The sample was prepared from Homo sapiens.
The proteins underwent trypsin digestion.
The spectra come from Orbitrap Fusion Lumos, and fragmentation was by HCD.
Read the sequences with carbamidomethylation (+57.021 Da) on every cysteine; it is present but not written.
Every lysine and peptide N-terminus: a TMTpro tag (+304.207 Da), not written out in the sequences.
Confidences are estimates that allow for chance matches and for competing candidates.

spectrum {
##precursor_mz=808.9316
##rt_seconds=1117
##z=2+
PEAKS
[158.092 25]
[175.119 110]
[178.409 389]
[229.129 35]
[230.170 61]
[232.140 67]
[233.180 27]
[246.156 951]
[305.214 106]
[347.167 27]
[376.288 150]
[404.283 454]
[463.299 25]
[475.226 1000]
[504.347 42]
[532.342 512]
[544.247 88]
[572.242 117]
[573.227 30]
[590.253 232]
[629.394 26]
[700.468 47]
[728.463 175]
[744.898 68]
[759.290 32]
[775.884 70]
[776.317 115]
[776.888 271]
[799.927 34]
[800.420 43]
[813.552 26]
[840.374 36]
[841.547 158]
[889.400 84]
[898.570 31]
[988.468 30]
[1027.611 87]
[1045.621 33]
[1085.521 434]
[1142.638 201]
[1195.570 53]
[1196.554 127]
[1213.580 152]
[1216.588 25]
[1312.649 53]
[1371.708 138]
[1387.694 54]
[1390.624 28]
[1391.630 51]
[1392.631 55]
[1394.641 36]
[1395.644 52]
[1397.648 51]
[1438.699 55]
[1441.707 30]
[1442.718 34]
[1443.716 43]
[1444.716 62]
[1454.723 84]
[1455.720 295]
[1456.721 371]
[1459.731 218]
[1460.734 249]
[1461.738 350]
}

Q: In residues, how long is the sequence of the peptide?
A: Residue count: 13.

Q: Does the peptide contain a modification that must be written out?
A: Yes, namely deamidation on N8.

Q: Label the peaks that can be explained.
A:
  175.119 y1 +R
  246.156 y2 +A
  475.226 y5 +GGD
  590.253 y6 +N[Deamidated]
  776.317 y8 +GE
  889.400 y9 +I
  988.468 y10 +V
  1085.521 y11 +P
  1213.580 y12 +Q
  404.283 b1 +V
  532.342 b2 +Q
  629.394 b3 +P
  728.463 b4 +V
  841.547 b5 +I
  898.570 b6 +G
  1027.611 b7 +E
  1142.638 b8 +N[Deamidated]
  1371.708 b11 +GGD
  158.092 y1-17
  229.129 y2-17
  572.242 y6-18
  573.227 y6-17
  759.290 y8-17
  1195.570 y12-18
  1196.554 y12-17
  376.288 a1
  504.347 a2
  700.468 a4
  813.552 a5
  799.927 p-18^2
  800.420 p-17^2
  305.214 whole tag

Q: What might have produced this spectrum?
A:
1. VQPVIGEN[Deamidated]GGDAR (0.99)

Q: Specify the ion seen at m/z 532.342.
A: m/z 532.342 represents b2, namely the first 2 residues (VQ), charge 1+.

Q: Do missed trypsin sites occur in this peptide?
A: Missed cleavages: none.

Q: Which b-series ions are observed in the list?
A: b1, b2, b3, b4, b5, b6, b7, b8 and b11.

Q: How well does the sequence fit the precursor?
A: We calculate m/z 808.9318, so the error is -0.2 ppm.